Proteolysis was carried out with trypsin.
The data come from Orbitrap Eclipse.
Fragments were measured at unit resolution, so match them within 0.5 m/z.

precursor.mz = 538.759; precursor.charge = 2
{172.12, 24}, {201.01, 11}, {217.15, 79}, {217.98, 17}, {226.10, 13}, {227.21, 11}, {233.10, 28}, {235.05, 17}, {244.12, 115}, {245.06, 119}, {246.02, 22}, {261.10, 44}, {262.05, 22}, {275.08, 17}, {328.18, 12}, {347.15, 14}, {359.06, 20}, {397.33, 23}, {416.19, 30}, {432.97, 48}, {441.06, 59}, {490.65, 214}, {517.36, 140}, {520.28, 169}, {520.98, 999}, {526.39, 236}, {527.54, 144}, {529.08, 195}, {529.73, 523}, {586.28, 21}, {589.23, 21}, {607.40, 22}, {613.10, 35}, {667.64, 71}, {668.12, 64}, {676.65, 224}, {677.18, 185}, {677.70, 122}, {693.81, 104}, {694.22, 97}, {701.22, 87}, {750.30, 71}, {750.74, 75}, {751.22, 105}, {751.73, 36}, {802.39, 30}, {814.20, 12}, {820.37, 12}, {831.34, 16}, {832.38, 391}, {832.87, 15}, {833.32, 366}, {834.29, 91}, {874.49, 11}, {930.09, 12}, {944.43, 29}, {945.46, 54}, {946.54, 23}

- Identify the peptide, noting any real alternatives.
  {"MIMDGLGDPK": "high, 99%"}

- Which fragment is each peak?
  244.12: y2
416.19: y4
586.28: y6
701.22: y7
832.38: y8
945.46: y9
245.06: b2
217.15: a2
529.73: prec-H2O^2
946.54: y9 M+1